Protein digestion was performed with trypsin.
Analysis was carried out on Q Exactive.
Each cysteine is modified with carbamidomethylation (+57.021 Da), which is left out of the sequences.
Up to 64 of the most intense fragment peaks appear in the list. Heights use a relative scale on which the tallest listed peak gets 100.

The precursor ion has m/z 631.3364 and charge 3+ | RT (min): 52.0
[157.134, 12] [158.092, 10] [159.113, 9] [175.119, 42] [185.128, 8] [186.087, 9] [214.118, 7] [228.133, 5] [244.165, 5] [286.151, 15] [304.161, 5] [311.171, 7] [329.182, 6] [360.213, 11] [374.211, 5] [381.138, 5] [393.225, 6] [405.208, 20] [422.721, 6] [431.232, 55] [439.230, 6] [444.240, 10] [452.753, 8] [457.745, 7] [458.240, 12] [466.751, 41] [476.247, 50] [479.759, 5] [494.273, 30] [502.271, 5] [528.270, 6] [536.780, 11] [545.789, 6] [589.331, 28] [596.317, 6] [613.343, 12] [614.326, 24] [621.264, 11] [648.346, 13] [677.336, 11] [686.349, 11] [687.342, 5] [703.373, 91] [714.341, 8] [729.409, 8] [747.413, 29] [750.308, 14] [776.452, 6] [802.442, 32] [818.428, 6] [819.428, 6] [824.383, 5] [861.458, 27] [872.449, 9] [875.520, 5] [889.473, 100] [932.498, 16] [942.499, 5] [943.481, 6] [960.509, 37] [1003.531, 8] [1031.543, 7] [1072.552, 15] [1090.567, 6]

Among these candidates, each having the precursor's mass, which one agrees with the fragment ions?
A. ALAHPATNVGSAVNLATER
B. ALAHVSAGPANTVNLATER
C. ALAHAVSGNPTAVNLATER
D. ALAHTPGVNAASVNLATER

D
Ion types: b and y; matched: 14 for A, 11 for B, 11 for C and 24 for D.

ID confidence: almost certain, 99%
Interpreted peaks: 157.134 [a2]; 158.092 [y1-NH3]; 175.119 [y1]; 185.128 [b2]; 186.087 [internal NA]; 214.118 [internal VN]; 228.133 [internal NL]; 286.151 [y2-H2O]; 304.161 [y2]; 329.182 [internal AASV]; 374.211 [b8++]; 393.225 [b4]; 405.208 [y3]; 422.721 [b9-NH3++]; 431.232 [b9++]; 439.230 [internal PGVNA]; 457.745 [b10-H2O++]; 458.240 [y4-H2O]; 466.751 [b10++]; 476.247 [y4]; 494.273 [b5]; 502.271 [b11++]; 536.780 [b12-H2O++]; 545.789 [b12++]; 589.331 [y5]; 614.326 [y12-NH3++]; 648.346 [b7]; 686.349 [y6-NH3]; 703.373 [y6]; 729.409 [b8-H2O]; 747.413 [b8]; 802.442 [y7]; 861.458 [b9]; 872.449 [y8-NH3]; 889.473 [y8]; 932.498 [b10]; 942.499 [y9-H2O]; 943.481 [y9-NH3]; 960.509 [y9]; 1003.531 [b11]; 1031.543 [y10]; 1072.552 [b12-H2O]; 1090.567 [b12]